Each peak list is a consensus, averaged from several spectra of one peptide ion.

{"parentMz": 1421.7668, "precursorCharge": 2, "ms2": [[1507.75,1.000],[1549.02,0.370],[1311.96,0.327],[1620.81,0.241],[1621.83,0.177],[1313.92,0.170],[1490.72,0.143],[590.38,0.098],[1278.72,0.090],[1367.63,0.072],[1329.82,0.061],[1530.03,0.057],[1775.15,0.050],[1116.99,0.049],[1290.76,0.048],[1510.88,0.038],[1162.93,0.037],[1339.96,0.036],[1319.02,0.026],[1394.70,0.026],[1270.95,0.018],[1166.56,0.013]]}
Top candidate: [iTRAQ8plex]-TIAAEK[iTRAQ8plex]LPDLNC[Carbamidomethyl]TTIESAMR
Chance of being right: 0.90
Elemental formula: C107[13C]14H208N32[15N]2O39S2
Cleavages seen: 5 of 19
Taxon: Arabidopsis thaliana
Fragment assignments: b3 590.38, y18++ 1162.93, y11-NH3 1278.72, b7-NH3 1319.02, y13-NH3 1490.72, y13 1507.75, b9-H2O 1530.03, y14 1620.81, y14 iso1 1621.83, b11 1775.15

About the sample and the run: Sample origin: Arabidopsis thaliana. Peptide fragmentation: CID. The fragment scans are low resolution (about ±0.5 m/z).